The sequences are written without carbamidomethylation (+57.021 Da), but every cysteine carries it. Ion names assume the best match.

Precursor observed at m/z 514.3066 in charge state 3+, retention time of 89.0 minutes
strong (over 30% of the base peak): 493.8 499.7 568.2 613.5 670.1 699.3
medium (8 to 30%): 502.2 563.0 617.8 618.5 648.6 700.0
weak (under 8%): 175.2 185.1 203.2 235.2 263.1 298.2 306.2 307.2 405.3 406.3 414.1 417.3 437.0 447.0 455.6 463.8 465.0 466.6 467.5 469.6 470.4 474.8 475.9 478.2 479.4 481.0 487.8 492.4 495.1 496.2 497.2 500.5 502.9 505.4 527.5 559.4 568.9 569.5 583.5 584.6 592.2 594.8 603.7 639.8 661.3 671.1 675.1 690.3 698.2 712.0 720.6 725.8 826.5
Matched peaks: nothing assigned
Sequence: not identified
Precursor neutral mass: 1539.898 Da

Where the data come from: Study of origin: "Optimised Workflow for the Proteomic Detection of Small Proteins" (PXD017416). Sample source (organism): Bacillus subtilis subsp. subtilis str. 168. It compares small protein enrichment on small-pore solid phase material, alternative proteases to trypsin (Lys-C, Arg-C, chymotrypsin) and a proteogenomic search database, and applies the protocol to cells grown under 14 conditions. Sample conditions: strain: 168 trp+; material: cells; extract: Lys-C digest; method: LTQ Orbitrap Elite, CID. Protease used: trypsin. The data were collected using CID fragmentation. Fragments were measured at unit resolution, so match them within 0.5 m/z.